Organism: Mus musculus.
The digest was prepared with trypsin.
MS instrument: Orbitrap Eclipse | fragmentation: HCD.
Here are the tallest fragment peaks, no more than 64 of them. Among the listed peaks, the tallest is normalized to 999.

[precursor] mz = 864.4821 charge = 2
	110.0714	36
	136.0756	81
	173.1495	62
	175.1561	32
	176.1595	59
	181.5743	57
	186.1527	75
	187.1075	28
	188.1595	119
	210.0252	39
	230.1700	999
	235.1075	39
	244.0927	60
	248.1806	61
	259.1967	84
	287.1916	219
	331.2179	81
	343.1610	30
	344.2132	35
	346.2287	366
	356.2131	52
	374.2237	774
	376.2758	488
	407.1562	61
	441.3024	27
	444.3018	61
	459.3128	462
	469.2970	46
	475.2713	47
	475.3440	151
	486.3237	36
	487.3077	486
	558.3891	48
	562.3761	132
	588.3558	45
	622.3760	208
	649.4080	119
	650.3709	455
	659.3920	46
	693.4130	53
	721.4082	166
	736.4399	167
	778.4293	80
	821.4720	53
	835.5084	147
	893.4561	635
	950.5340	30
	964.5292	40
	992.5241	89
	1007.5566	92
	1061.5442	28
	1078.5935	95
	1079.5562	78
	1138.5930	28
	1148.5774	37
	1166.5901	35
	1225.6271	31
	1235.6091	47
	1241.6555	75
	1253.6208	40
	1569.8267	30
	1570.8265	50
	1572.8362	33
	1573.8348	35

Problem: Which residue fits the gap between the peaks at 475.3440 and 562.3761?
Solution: For a gap of 87.0321, the match is serine (S), with residue mass 87.0320.

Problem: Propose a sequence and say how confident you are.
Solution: [+229.1629]-GSIYAGDVSSSVK[+229.1629] (confidence 0.99)

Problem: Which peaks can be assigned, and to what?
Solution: y1 = 376.2758, y2 = 475.3440, y3 = 562.3761, y4 = 649.4080, y5 = 736.4399, y6 = 835.5084, y7 = 950.5340, y8 = 1007.5566, y9 = 1078.5935, y10 = 1241.6555, b1 = 287.1916, b2 = 374.2237, b3 = 487.3077, b4 = 650.3709, b5 = 721.4082, b6 = 778.4293, b7 = 893.4561, b8 = 992.5241, b9 = 1079.5562, b10 = 1166.5901, b11 = 1253.6208, b2-H2O = 356.2131, b3-H2O = 469.2970, b9-H2O = 1061.5442, b10-H2O = 1148.5774, b11-H2O = 1235.6091, a1 = 259.1967, a2 = 346.2287, a3 = 459.3128, a4 = 622.3760, a5 = 693.4130, a8 = 964.5292, a10 = 1138.5930, a11 = 1225.6271, int VS = 187.1075, int YA = 235.1075, int AGD = 244.0927, int AGDV = 343.1610, int YAGD = 407.1562, imm Y = 136.0756, intact tag = 230.1700

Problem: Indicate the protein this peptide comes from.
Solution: Adhesion G protein-coupled receptor L1 (Adgrl1, Q80TR1), residues 558 to 570.